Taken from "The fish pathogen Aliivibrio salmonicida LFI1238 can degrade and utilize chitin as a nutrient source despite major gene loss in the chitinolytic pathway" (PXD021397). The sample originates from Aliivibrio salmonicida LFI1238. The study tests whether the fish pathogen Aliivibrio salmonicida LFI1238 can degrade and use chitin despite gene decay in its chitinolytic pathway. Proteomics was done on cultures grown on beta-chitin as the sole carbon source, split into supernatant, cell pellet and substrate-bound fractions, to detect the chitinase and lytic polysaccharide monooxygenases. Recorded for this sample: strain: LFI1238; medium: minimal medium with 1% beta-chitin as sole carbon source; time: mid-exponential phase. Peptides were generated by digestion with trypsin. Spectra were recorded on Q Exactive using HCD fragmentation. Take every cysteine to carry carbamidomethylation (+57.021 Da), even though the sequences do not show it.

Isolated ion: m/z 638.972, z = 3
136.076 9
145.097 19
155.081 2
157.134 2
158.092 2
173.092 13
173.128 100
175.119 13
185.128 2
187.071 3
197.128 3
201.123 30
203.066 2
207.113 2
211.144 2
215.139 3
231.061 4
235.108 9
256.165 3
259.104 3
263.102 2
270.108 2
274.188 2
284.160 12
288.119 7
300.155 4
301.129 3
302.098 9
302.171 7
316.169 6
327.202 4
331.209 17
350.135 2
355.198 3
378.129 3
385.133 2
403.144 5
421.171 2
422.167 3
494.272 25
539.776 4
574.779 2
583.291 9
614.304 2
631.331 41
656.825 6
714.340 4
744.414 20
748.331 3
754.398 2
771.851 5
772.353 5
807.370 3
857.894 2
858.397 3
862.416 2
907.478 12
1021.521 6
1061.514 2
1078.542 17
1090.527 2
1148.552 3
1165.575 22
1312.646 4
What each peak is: 173.13 = a2, 631.33 = y5, 201.12 = b2, 494.27 = y4, 1165.58 = y10, 744.41 = y6, 145.10 = int TA-CO, 331.21 = y3, 1078.54 = y9, 175.12 = y1, 173.09 = int TA, 907.48 = y7, 284.16 = b3-H2O, 235.11 = int FS, 136.08 = Y immonium, 302.10 = int ADD, 583.29 = y10++, 302.17 = b3, 288.12 = int TAD, 1021.52 = y8, 656.83 = y11++, 316.17 = y5++, 772.35 = y13++ 13C, 771.85 = y13++, 403.14 = int TADD, 539.78 = y9++, 231.06 = int DD, 1312.65 = y11, 714.34 = y12++, 355.20 = b4-H2O, 187.07 = int AD, 259.10 = int SGN, 301.13 = int HY, 422.17 = int SGNY, 807.37 = y14++, 378.13 = int DDF, 1148.55 = y10-NH3, 858.40 = y15++ 13C, 215.14 = int LT, 197.13 = int LT-H2O, 263.10 = int DF, 155.08 = int TA-H2O, 614.30 = y5-NH3, 207.11 = int FS-CO, 270.11 = int TAD-H2O, 350.14 = int DFS, 857.89 = y15++, 158.09 = y1-NH3, 1061.51 = y9-NH3, 574.78 = y10-NH3++, 274.19 = y2, 203.07 = int DD-CO
Shortlist:
#1 SLTADDFSGNYIHYGVR, 0.99
Modifications: none
Share of listed intensity explained: 94%
Bonds covered: 15 of 16
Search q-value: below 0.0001
From protein: Transketolase (tktA, B6EMW0)
Position in protein: 395-411
Measured neutral mass: 1913.894 Da
Order taken from the database: S1-L2